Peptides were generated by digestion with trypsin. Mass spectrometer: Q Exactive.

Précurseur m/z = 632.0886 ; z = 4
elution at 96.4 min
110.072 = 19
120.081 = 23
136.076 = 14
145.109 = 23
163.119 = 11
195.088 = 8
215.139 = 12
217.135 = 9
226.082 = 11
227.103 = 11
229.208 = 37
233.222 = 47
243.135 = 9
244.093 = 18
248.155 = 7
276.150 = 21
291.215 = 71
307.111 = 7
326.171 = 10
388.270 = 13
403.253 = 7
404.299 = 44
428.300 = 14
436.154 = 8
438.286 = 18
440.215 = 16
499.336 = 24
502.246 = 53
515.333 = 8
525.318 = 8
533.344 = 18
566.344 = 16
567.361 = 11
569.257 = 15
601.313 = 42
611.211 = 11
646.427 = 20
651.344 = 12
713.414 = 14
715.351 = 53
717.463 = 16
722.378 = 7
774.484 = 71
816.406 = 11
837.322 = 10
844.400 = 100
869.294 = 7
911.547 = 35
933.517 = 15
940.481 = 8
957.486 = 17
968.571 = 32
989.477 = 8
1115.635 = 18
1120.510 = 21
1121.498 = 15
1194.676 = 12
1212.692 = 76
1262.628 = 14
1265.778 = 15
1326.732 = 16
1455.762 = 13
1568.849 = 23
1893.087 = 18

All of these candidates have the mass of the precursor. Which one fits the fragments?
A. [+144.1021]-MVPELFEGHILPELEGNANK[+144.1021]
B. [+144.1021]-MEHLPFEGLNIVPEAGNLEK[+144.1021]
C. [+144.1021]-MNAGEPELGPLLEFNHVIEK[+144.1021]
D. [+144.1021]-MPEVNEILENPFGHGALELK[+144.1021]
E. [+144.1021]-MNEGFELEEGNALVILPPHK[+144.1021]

D
b and y ions with a match: 3 for A, 3 for B, 3 for C, 19 for D and 3 for E.

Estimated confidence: almost certain
Peak labels:
110.072  imm(H)
120.081  imm(F)
145.109  tag ion
195.088  GH internal
215.139  EI-CO internal
226.082  NE-H2O internal
227.103  PE internal
243.135  EI internal
244.093  NE internal
248.155  a1
276.150  b1
291.215  y1
326.171  PEV internal
404.299  y2
440.215  PEVN internal
502.246  b3
515.333  y3-H2O
533.344  y3
569.257  PEVNE internal
601.313  b4
646.427  y4
715.351  b5
717.463  y5
774.484  y6
816.406  a6
844.400  b6
911.547  y7
957.486  b7
968.571  y8
1115.635  y9
1194.676  y10-H2O
1212.692  y10
1326.732  y11
1455.762  y12
1568.849  y13